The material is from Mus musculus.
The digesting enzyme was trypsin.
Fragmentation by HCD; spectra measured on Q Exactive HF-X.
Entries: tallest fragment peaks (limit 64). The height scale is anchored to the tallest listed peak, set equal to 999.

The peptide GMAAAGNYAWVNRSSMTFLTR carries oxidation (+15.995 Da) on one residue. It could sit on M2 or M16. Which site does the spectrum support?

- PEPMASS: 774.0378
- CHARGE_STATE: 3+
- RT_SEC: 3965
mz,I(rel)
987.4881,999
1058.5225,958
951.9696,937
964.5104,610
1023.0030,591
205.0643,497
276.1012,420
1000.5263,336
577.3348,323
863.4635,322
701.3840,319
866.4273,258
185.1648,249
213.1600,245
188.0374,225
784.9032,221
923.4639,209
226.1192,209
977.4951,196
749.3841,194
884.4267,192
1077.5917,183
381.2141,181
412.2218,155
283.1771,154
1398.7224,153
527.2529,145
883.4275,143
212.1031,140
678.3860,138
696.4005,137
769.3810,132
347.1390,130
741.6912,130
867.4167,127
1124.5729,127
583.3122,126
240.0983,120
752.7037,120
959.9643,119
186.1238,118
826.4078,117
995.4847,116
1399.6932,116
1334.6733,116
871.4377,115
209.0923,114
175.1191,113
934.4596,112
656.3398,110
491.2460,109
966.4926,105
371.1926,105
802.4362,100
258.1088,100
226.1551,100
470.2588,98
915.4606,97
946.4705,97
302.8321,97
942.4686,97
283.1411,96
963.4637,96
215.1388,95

So it is M2: GM[Oxidation]AAAGNYAWVNRSSMTFLTR. M2, not M16, is consistent with y16++ at 951.9696, y17++ at 987.4881 and y19++ at 1058.5225.

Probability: 0.99
Marked peaks: 175.12: y1 | 186.12: y3-H2O++ | 205.06: b2 | 212.10: b3-CH4SO | 215.14: int LT | 276.10: b3 | 283.14: b4-CH4SO | 347.14: b4 | 656.34: y11++ | 749.38: y12++ | 752.70: precursor-CH4SO+++ | 784.90: y13++ | 866.43: y14++ | 923.46: y15++ | 942.47: y8 | 951.97: y16++ | 987.49: y17++ | 1023.00: y18++ | 1058.52: y19++
Apparently also in the isolation window: VLEQLTGQTPVFSK, 2+, precursor 773.93. Ions: 213.16: b2 | 381.21: y3 | 470.26: b4 | 577.33: y5 | 678.39: y6 | 863.46: y8 | 964.51: y9 | 1077.59: y10